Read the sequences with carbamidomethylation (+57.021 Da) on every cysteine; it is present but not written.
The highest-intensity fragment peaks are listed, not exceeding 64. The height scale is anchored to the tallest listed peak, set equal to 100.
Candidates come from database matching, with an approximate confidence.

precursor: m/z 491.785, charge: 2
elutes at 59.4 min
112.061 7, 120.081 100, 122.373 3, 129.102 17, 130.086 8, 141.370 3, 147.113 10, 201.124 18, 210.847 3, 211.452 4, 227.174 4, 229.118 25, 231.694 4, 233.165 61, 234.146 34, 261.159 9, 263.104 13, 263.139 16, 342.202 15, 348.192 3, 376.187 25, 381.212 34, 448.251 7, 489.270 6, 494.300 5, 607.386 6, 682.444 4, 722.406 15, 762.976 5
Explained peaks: 147.113 is y_1; 381.212 is y_3; 494.300 is y_4; 227.174 is b_2; 342.202 is b_3; 489.270 is b_4; 129.102 is y_1-H2O; 130.086 is y_1-NH3; 348.192 is int(LAY); 376.187 is int(LDF); 120.081 is imm(F)
Proposed peptide: LLDFLAYK - 98%
Modified residues: none
Chemical formula: C49H75N9O12
Explained intensity: 49%
Backbone bonds with an ion: 5 of 7
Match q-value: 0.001
Observed mass: 981.555 Da
Residues the ladder does not order: A6-Y7

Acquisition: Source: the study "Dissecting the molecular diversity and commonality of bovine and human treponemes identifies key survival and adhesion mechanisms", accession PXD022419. Sample details: organism: Treponema pedis; material: cell pellet. The digesting enzyme was trypsin. Spectrometer: Q Exactive.